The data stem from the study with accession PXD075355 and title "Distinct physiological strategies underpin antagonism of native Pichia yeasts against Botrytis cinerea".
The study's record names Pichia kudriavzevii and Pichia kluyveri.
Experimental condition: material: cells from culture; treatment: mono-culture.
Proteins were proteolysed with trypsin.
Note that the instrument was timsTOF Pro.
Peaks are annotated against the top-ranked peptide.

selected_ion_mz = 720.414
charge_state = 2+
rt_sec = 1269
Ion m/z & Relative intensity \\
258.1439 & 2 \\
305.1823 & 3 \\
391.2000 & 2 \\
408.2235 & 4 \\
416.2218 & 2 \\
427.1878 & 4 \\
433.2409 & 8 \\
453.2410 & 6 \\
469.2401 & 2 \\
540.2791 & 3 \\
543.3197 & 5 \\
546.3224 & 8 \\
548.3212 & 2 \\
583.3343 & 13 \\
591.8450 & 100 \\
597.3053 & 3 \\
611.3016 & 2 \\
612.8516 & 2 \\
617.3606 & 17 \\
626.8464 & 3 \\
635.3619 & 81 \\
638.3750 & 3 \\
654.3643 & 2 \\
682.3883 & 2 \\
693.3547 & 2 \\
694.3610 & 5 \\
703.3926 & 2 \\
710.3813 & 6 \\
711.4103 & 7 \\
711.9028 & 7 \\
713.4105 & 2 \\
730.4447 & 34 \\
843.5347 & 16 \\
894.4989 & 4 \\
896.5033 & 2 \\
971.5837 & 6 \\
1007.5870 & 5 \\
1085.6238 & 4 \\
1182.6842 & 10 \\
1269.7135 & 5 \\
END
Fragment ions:
- 305.18: y3
- 433.24: y4
- 546.32: y5
- 617.36: y6
- 730.44: y7
- 843.53: y8
- 971.58: y9
- 1085.62: y10
- 543.32: y10++
- 1182.68: y11
- 591.85: y11++
- 1269.71: y12
- 635.36: y12++
- 258.14: b3
- 469.24: b5
- 597.31: b6
- 710.38: b7
- 894.50: b9
- 1007.59: b10
- 713.41: y7-NH3
- 583.33: y11-NH3++
- 626.85: y12-NH3++
- 693.35: b7-NH3
- 682.39: a7
- 711.41: parent-H2O++
- 711.90: parent-NH3++
Suggested sequence: GISPNQILAIQSAK 0.99
Modified residues: none | Molecular formula: C63H110N18O20 | Calculated monoisotopic mass: 1438.8144 Da | Bonds covered: 10 of 13 | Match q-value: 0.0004 | Measured neutral mass: 1438.813 Da | Order not shown by the fragments: G1-I2, S12-K14